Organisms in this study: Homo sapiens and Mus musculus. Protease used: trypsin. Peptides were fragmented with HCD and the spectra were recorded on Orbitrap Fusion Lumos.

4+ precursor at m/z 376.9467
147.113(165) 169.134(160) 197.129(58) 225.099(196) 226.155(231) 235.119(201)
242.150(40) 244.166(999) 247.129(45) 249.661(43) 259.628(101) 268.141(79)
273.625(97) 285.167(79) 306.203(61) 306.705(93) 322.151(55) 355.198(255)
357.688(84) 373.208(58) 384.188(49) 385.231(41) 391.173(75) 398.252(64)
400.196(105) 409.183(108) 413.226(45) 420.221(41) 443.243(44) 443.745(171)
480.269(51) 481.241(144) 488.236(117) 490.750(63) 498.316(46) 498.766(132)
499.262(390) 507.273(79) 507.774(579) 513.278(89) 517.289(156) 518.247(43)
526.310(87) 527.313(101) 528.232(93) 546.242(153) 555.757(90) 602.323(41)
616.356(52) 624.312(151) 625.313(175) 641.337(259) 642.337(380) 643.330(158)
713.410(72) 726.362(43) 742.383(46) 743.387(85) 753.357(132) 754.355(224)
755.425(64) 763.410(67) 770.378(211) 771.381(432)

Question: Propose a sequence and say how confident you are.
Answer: HSPSHPVGPKPHLD
P(correct): 99%

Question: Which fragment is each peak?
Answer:
m/z 225.099: b2
m/z 546.242: b5
m/z 481.241: y4
m/z 409.183: b4
m/z 400.196: b8++
m/z 273.625: b5++
m/z 528.232: b5-H2O
m/z 391.173: b4-H2O
m/z 763.410: y7
m/z 373.208: y7-H2O++
m/z 322.151: b3
m/z 480.269: y9++
m/z 384.188: y3
m/z 247.129: y2
m/z 518.247: a5
m/z 420.221: b12+++